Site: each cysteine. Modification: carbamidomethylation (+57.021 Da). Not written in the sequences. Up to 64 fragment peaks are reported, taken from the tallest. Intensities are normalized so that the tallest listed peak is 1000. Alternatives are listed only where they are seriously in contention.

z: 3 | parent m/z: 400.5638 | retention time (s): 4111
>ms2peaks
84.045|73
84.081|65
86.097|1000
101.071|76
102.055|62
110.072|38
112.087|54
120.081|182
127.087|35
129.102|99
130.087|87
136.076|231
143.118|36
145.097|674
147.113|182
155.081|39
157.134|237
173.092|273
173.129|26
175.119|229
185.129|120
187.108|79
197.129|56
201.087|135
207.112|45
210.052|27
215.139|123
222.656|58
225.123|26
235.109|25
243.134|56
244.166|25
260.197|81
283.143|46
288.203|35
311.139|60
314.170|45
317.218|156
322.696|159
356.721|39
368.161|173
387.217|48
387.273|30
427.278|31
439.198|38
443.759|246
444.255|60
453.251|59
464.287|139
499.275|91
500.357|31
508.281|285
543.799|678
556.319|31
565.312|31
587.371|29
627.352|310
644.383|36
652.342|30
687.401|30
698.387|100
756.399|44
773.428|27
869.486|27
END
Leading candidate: IAELEAELRR, probability 0.99
PTMs: none | Molecular formula: C51H90N16O17 | Precursor mass error: +2.2 ppm | Share of listed intensity explained: 59% | Backbone bonds with an ion: 7 of 9 | Protein: Rootletin-like coiled-coil domain-containing protein (lfi-1, A0A5E4LWV7) | Position in protein: 547-556 | Precursor neutral mass: 1198.670 Da
What each peak is: 84.05 [E-H2O immonium], 86.10 [L/I immonium], 102.06 [E immonium], 112.09 [R-NH3 immonium], 157.13 [a2], 173.09 [internal-AE-CO], 175.12 [y1], 185.13 [b2], 201.09 [internal-AE], 215.14 [internal-EL-CO], 222.66 [y3(2+)], 225.12 [internal-EL-H2O], 243.13 [internal-EL], 314.17 [b3], 322.70 [y5(2+)], 387.22 [y6(2+)], 427.28 [y3-NH3], 443.76 [y7(2+)], 499.28 [y8-H2O(2+)], 508.28 [y8(2+)], 543.80 [y9(2+)], 556.32 [y4-NH3], 627.35 [y5-NH3], 644.38 [y5], 756.40 [y6-NH3], 773.43 [y6], 869.49 [y7-NH3]

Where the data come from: The study's record names Caenorhabditis elegans and Homo sapiens. The digest was prepared with trypsin. These are HCD spectra acquired on Q Exactive HF.